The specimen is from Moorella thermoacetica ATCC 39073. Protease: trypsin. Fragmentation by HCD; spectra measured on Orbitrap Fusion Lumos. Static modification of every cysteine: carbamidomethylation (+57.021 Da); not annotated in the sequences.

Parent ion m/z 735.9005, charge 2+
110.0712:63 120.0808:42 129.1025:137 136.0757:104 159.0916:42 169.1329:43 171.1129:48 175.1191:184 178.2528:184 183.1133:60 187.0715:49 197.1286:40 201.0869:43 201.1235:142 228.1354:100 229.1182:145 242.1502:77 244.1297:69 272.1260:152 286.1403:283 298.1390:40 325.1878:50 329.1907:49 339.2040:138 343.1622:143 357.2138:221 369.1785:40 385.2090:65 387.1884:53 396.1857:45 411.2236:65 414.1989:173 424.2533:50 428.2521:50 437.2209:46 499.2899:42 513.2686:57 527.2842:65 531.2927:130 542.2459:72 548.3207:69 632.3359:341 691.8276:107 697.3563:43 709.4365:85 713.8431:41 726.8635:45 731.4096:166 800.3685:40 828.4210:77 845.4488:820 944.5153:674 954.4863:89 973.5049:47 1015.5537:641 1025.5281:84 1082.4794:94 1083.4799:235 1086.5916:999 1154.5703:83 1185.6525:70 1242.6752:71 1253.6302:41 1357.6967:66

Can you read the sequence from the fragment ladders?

The neutral mass calculated from the precursor m/z 735.9005 and charge 2+ is 1469.786 Da.

From a start of water plus a proton (19.018), the y ions read from the C-terminal end:
y1 175.1191: +156.1013 = R
y(n) 531.2927: +356.1736 = an unresolved gap
y(n) 632.3359: +101.0432 = T
y(n) 731.4096: +99.0737 = V
y(n) 845.4488: +114.0392 = N
y(n) 944.5153: +99.0665 = V
y(n) 1015.5537: +71.0384 = A
y(n) 1086.5916: +71.0379 = A
y(n) 1185.6525: +99.0609 = V
y(n) 1242.6752: +57.0227 = G
y(n) 1357.6967: +115.0215 = D
The last y ion falls 113.10 short of MH+, which corresponds to L/I

We read the b series from the N-terminus, starting from a proton (1.007):
b2 229.1182: +228.1109 = a gap (could be D + L/I, or E + V, or M + P, in either order)
b3 286.1403: +57.0221 = G
b4 385.2090: +99.0687 = V
b6 527.2842: +142.0752 = tentatively A + A

Combined: LDGVAAVNVT(356.1736 Da)R. These steps give only the mass of each gap. Mass does not tell L from I, so L stands for either.

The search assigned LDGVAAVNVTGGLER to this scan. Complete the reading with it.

GGLE accounts for the 356.1736 gap (calc. 356.170).
Peptide mass: 1469.784 Da (calculated).

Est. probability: 99%
Marked peaks:
mz,ion
1086.59,y11
845.45,y8
944.52,y9
1015.55,y10
632.34,y6
286.14,b3
357.21,a4
175.12,y1
731.41,y7
272.13,int(DGV)
229.12,b2
343.16,int(DGVA)
201.12,a2
531.29,y5
228.14,int(GVA)
242.15,int(VAA)
828.42,y8-NH3
1242.68,y13
1185.65,y12
1357.70,y14
385.21,b4
527.28,b6
171.11,int(VA)
499.29,a6